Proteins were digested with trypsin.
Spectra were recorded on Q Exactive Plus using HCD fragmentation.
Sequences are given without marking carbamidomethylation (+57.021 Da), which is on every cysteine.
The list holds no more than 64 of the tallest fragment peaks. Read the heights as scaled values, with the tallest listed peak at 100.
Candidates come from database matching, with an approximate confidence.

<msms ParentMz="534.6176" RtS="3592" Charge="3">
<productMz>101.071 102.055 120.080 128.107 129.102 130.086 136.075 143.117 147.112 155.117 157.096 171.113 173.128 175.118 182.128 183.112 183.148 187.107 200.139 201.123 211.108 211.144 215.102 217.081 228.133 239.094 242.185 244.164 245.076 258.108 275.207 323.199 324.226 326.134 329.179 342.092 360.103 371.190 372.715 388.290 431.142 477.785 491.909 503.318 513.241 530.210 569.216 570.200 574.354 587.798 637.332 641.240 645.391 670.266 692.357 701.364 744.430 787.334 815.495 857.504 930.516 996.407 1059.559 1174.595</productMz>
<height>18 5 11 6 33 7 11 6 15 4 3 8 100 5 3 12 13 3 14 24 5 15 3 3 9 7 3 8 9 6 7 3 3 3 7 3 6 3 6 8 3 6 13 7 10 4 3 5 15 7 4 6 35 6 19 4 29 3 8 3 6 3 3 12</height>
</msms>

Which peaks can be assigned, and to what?
147.112,y1
275.207,y2
388.290,y3
503.318,y4
574.354,y5
645.391,y6
323.199,y6++
815.495,y8
930.516,y9
1059.559,y10
1174.595,y11
587.798,y11++
637.332,y12++
701.364,y13++
201.123,b2
329.179,b3
787.334,b7
129.102,y1-H2O
130.086,y1-NH3
692.357,y13-H2O++
183.112,b2-H2O
173.128,a2
143.117,internal-AV-CO
171.113,internal-AV
187.107,internal-VD-CO
200.139,internal-VQ-CO
215.102,internal-VD
217.081,internal-DE-CO
228.133,internal-VQ
242.185,internal-LK
245.076,internal-DE
258.108,internal-AAD
342.092,internal-DED-H2O
360.103,internal-DED
371.190,internal-AADL
431.142,internal-DEDA
101.071,imm(Q)
102.055,imm(E)

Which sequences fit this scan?
TVQVDEDAVAADLKK
Confidence: very high
Not ruled out: n/a

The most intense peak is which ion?
It is a2 at m/z 173.128: the first 2 residues (TV), charge 1+, minus CO.

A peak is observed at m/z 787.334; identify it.
Ion b7 is the peak at m/z 787.334: the first 7 residues (TVQVDED), charge 1+.

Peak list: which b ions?
b2, b3 and b7.

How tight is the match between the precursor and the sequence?
The calculated m/z is 534.6175, so the error is +0.1 ppm.